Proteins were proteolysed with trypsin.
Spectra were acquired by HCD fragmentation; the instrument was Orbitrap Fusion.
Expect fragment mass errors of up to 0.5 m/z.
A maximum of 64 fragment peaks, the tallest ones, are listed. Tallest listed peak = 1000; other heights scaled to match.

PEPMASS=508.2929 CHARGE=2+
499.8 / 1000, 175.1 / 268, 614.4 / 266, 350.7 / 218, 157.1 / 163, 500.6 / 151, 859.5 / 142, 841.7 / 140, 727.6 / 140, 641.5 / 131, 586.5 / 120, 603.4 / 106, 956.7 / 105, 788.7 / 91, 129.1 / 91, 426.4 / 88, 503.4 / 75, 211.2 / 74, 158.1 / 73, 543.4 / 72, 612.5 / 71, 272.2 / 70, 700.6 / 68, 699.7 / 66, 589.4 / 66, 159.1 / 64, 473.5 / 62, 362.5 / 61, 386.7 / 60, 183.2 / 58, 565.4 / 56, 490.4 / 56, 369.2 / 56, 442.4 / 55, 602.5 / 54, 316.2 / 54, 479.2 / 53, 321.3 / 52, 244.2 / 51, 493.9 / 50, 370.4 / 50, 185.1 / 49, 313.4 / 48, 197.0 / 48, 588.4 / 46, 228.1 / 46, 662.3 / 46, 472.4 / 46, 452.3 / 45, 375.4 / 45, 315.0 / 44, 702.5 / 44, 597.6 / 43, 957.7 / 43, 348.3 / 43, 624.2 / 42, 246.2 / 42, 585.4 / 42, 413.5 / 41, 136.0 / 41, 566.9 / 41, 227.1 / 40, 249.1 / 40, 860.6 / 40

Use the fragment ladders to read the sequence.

The precursor at m/z 508.2929 with charge 2+ has a neutral mass of 1014.571 Da.

The y ladder begins at 19.018 (water plus a proton) and is read from the C-terminus:
y1 175.1: +156.1 = R
y(n) 473.5: +298.4 = unidentified residues
y(n) 641.5: +168.0 = tentatively A + P, order unknown
y(n) 788.7: +147.2 = F
y(n) 859.5: +70.8 = A
How far from the last y ion to MH+? 156.1 = R

Beginning at a proton (1.007), read the b ions from the N-terminus:
b(n) 375.4: +374.4 = unidentified residues
b(n) 472.4: +97.0 = P
b(n) 543.4: +71.0 = A
b(n) 614.4: +71.0 = A
b(n) 727.6: +113.2 = L/I
b(n) 841.7: +114.1 = N
Subtracting water and the last b ion from MH+: 155.9 = R

The peptide comes out as RAFPAAINR, calculated mass 1014.572 Da. Telling L from I takes more than these masses.

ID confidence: high, 99%
Matched peaks: 175.1 is y1, 473.5 is y4, 641.5 is y6, 788.7 is y7, 859.5 is y8, 375.4 is b3, 472.4 is b4, 543.4 is b5, 614.4 is b6, 727.6 is b7, 841.7 is b8, 157.1 is y1-H2O, 211.2 is b2-NH3, 129.1 is a1, 586.5 is a6, 499.8 is precursor-H2O++, 860.6 is y8 iso1